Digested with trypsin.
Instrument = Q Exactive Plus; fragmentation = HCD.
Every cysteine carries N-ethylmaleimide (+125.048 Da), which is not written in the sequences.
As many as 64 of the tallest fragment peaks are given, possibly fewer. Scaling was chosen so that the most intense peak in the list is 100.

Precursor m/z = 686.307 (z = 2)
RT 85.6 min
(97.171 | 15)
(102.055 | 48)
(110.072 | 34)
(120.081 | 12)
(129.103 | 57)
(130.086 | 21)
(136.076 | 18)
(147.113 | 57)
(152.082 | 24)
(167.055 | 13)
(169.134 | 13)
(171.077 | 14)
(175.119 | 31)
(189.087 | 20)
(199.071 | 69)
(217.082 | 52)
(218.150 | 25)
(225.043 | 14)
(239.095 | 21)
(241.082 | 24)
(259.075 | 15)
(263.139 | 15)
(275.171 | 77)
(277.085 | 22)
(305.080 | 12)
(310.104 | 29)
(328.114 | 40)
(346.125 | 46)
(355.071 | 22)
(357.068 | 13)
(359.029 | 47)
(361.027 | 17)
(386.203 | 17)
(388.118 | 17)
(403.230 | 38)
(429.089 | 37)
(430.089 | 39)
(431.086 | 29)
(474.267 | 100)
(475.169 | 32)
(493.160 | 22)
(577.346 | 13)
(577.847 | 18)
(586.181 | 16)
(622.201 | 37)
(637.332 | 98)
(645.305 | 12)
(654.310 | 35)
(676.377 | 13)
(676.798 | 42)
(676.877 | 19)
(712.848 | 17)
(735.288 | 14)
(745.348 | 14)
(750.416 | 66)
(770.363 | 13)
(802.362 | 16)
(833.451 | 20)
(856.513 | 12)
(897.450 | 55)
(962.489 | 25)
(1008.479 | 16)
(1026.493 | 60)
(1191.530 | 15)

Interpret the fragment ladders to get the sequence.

The precursor is at m/z 686.307, its charge is 2+, and its neutral mass is 1370.599 Da.

In the y series, reading runs from the C-terminus and begins at water plus a proton (19.018):
y1 147.113: +128.095 = K
y2 218.150: +71.037 = A
y3 275.171: +57.021 = G
y4 403.230: +128.059 = Q
y5 474.267: +71.037 = A
y6 637.332: +163.065 = Y
y7 750.416: +113.084 = L/I
y8 897.450: +147.034 = M(+15.99)
y9 1026.493: +129.043 = E
From the final y ion to the whole peptide (MH+): 345.11 = a gap, not read here

b ladder, starting at 1.007 for a proton, read from the N-terminus:
b2 217.082: +216.075 = a gap that could be D + T, or E + S
b3 346.125: +129.043 = E
b4 475.169: +129.044 = E
b5 622.201: +147.032 = M(+15.99)
b6 735.288: +113.087 = L/I

From these steps alone: {216.075}EEM(+15.99)LYAQGAK. L is written for L/I.

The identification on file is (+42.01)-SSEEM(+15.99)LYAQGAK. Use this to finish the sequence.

(+42.01)-SS accounts for the 216.075 gap (calc. 216.075).
Calculated mass 1370.602 Da; observed 1370.599 Da.

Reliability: 99%
Annotation: 147.113 is y1, 218.150 is y2, 275.171 is y3, 403.230 is y4, 474.267 is y5, 637.332 is y6, 750.416 is y7, 897.450 is y8, 1026.493 is y9, 217.082 is b2, 346.125 is b3, 475.169 is b4, 622.201 is b5, 735.288 is b6, 129.103 is y1-18, 130.086 is y1-17, 386.203 is y4-17, 833.451 is y8-64, 962.489 is y9-64, 1008.479 is y9-18, 199.071 is b2-18, 328.114 is b3-18, 102.055 is a1, 189.087 is a2, 654.310 is prec-64^2, 259.075 is internal-EM(+15.99)-18, 277.085 is internal-EM(+15.99), 493.160 is internal-SEEM(+15.99), 136.076 is Y immonium